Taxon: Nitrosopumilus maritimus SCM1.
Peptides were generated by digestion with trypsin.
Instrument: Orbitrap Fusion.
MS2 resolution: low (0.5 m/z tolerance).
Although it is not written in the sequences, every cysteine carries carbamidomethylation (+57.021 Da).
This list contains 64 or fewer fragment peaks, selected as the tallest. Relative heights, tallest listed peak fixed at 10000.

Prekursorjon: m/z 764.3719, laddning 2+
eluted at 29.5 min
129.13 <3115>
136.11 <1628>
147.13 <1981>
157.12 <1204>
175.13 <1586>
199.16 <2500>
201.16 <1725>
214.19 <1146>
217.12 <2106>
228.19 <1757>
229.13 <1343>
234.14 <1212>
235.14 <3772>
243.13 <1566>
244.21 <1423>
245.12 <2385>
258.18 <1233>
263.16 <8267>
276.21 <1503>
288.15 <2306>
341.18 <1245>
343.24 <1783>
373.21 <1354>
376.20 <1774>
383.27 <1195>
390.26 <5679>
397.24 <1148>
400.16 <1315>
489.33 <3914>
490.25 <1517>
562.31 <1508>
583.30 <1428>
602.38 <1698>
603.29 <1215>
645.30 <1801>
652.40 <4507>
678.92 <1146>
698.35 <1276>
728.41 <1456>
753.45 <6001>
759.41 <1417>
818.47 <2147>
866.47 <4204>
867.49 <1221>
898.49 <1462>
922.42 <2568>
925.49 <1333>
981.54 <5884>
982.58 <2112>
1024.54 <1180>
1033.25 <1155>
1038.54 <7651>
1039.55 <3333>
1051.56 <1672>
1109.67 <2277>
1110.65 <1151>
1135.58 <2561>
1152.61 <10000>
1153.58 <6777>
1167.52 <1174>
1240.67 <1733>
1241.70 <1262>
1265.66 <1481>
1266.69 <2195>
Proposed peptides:
- FDINGDLTYVNEK [99%]
Mods: none; Molecular formula: C68H102N16O24; Cleavages seen: 11 of 12; From protein: histidine kinase (Nmar_1046, A9A3L0); Species: Nitrosopumilus maritimus
Explained peaks: y1 147.13, y2 276.21, y3 390.26, y4 489.33, y5 652.40, y6 753.45, y7 866.47, y8 981.54, y9 1038.54, y10 1152.61, y11 1265.66, b2 263.16, b3 376.20, b4 490.25, y1-18 129.13, y2-18 258.18, y3-17 373.21, y10-17 1135.58, b2-18 245.12, b6-17 645.30, a2 235.14, imm Y 136.11, y7 isotope 867.49, y8 isotope 982.58, y10 isotope 1153.58